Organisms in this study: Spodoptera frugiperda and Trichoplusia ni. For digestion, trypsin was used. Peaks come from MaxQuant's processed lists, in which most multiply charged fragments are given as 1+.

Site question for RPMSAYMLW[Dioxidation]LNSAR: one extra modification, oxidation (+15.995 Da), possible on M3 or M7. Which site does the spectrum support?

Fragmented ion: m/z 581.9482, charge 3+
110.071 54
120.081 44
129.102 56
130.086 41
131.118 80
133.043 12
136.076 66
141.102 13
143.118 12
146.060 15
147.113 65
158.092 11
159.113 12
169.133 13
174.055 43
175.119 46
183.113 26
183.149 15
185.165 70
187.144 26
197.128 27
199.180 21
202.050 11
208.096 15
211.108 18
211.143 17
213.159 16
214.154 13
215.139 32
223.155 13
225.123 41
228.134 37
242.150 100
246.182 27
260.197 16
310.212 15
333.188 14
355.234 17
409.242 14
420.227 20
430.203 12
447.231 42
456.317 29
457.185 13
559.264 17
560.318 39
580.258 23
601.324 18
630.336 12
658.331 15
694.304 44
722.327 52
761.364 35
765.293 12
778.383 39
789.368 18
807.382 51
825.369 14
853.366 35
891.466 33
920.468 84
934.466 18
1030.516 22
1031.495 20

M3 accounts for b5 at 559.264 and b6 at 722.327, which M7 cannot do. Modification site M3, peptide RPM[Oxidation]SAYMLW[Dioxidation]LNSAR.

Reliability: fairly high, 85%
Ion assignments:
y1	175.119
y3	333.188
y4	447.231
y5	560.318
y6	778.383
y7	891.466
b5	559.264
b6	722.327
b7	853.366
y1-NH3	158.092
y4-NH3	430.203
y6-NH3	761.364
b6-CH4SO	658.331
b7-CH4SO	789.368
a7	825.369
immonium Y	136.076